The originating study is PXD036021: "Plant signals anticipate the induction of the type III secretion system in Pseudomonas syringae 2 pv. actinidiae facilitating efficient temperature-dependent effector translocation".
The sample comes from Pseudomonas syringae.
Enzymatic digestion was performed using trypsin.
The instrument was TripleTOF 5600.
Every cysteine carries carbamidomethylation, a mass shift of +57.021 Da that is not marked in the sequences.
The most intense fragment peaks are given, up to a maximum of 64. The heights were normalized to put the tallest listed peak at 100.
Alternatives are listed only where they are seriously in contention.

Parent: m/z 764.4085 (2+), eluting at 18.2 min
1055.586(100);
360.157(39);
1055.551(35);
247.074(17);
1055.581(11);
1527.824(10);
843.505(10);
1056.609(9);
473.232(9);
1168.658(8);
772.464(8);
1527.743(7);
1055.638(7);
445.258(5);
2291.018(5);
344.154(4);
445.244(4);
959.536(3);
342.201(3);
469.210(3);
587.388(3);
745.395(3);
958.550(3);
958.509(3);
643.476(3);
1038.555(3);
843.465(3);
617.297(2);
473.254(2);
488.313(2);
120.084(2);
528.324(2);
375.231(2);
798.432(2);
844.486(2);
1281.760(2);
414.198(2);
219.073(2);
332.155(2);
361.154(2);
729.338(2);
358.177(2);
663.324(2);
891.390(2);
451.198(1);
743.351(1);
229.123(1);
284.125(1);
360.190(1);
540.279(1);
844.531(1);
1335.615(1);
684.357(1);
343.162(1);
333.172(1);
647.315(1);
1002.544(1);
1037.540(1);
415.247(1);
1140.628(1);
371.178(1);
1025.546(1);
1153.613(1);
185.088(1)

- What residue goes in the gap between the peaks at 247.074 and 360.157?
  They sit 113.083 apart, and that matches leucine or isoleucine (L/I) (residue mass 113.084).

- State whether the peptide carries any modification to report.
  No reportable modification.

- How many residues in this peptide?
  14 amino acid residues.

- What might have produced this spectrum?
  MDLLPDAGQVLSLR [99%]

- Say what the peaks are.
  y3 +SLR 375.23
y4 +L 488.31
y5 +V 587.39
y7 +GQ 772.46
y8 +A 843.51
y9 +D 958.55
y10 +P 1055.59
y11 +L 1168.66
y12 +L 1281.76
b2 +MD 247.07
b3 +L 360.16
b11 1153.61
y10-NH3 1038.56
p 1527.82
int. PDA 284.13
int. DLL 342.20

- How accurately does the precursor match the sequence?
  Error in ppm: -6.7 (calculated m/z 764.4136).

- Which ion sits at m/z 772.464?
  The peak at m/z 772.464 is y7: the last 7 residues (GQVLSLR), charge 1+.